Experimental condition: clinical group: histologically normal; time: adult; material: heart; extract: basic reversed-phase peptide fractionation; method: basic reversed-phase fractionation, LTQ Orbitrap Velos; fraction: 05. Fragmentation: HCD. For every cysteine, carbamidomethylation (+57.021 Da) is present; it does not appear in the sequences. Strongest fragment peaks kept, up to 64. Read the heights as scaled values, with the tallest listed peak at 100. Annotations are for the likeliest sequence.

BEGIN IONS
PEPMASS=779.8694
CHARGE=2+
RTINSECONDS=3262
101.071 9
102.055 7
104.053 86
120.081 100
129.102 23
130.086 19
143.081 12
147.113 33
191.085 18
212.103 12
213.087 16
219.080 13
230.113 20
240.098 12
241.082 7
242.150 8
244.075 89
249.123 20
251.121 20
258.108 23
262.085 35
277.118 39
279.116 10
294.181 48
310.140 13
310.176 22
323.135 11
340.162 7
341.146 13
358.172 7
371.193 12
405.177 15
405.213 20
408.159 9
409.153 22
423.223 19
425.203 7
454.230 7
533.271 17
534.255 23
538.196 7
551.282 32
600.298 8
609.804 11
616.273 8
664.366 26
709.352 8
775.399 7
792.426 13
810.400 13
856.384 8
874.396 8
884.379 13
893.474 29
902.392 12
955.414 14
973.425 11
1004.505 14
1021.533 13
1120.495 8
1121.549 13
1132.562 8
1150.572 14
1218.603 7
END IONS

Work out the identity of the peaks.
imm F at 120.081, b2-H2O at 244.075, imm M at 104.053, y2 at 294.181, FE internal at 277.118, b2 at 262.085, y1 at 147.113, y4 at 551.282, y7 at 893.474, y5 at 664.366, y1-H2O at 129.102, EQ internal at 258.108, y4-NH3 at 534.255, b3 at 409.153, FE-CO internal at 249.123, QT internal at 230.113, MF-CO internal at 251.121, y3-H2O at 405.213, y3 at 423.223, y1-NH3 at 130.086, y4-H2O at 533.271, FEQ internal at 405.177, y9 at 1150.572, y8-NH3 at 1004.505, y6 at 792.426, y8 at 1021.533, EQ-H2O internal at 240.098, QT-H2O internal at 212.103, IQE internal at 371.193, MF internal at 279.116, MFE internal at 408.159, imm Q at 101.071, QI internal at 242.150, y9-H2O at 1132.562, QTQ internal at 358.172, QTQ-H2O internal at 340.162, b4 at 538.196, y6-NH3 at 775.399, imm E at 102.055

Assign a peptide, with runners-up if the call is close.
(carb)-SMFEQTQIQEFK - confident, 99%